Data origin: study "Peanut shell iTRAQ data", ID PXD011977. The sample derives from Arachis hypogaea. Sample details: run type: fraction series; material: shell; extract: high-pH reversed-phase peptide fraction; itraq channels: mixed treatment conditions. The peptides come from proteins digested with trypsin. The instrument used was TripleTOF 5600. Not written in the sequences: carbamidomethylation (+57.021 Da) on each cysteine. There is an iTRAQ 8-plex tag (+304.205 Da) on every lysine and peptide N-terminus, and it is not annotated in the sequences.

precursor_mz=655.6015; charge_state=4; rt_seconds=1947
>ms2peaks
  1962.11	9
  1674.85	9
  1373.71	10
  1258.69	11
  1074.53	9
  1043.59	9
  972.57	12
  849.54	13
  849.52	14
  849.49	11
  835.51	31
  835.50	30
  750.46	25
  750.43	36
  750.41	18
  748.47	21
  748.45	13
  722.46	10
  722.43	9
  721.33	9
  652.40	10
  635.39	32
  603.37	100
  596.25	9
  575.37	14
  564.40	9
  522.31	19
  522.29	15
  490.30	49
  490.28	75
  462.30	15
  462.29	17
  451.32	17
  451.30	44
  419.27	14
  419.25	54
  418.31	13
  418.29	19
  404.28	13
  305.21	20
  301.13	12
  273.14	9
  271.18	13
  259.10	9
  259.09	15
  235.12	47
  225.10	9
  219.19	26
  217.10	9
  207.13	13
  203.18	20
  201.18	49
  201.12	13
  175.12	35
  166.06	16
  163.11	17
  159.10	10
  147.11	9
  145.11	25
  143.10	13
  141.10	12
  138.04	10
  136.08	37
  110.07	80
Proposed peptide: NALFVPHYN[Deamidated]TNAHSIIYALR (likely, 80%) or NALFVPHYNTNAHSIIYALR selected as M+1 (long shot, 10%) or NALFVPHYNTN[Deamidated]AHSIIYALR (long shot, 10%)
Peak assignments (first sequence): 175.12 y1; 522.31 y4; 635.39 y5; 748.47 y6; 835.50 y7; 972.57 y8; 1043.59 y9; 1258.69 y11; 1373.71 y12; 419.25 b1; 490.30 b2; 603.37 b3; 750.43 b4; 849.52 b5; 271.18 y2-NH3; 462.30 a2; 575.37 a3; 201.12 int SI; 207.13 int PH-CO; 225.10 int HS; 235.12 int PH; 110.07 imm H; 136.08 imm Y